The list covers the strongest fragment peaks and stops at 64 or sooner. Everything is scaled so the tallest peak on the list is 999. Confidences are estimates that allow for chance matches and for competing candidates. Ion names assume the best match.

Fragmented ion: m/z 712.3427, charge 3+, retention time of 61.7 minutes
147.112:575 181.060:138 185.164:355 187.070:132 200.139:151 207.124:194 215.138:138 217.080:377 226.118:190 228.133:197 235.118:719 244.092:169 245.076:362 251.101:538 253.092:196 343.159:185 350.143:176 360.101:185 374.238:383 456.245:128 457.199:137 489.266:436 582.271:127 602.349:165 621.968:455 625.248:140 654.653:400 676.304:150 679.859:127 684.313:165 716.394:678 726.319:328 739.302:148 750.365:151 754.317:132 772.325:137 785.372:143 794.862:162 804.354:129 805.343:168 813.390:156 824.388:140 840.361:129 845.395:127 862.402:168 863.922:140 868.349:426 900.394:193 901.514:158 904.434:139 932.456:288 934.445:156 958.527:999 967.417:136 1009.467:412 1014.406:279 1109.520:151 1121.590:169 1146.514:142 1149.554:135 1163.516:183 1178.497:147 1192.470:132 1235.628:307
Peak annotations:
mz,ion
147.112,y1
374.238,y3
489.266,y4
602.349,y5
716.394,y6
901.514,y7
958.527,y8
1121.590,y9
1235.628,y10
863.922,y14++
932.456,y15++
621.968,y15+++
625.248,b6
772.325,b7
900.394,b8
754.317,b7-H2O
343.159,internal NID
350.143,internal PHD
456.245,internal IDNI
726.319,internal PHDTFQ
Proposed peptide: SSPHDTFQNYGK[Carbamidomethyl]NIDNIK
Confidence: 0.90
Alternatives: none
Chemical formula: C92H139N27O32 | Monoisotopic mass: 2134.0079 Da | Precursor error: -0.8 ppm | Explained intensity: 40% | Backbone bonds with an ion: 13 of 17 | Protein match: HSP90B (MEDL_30224, A0A8S3SEB5) | Residues: 57-74 | Species: Mytilus edulis | Precursor neutral mass: 2134.006 Da

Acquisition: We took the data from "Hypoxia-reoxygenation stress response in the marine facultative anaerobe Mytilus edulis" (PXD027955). The material is from Mytilus edulis. Cleavage enzyme: trypsin. Instrument: Q Exactive.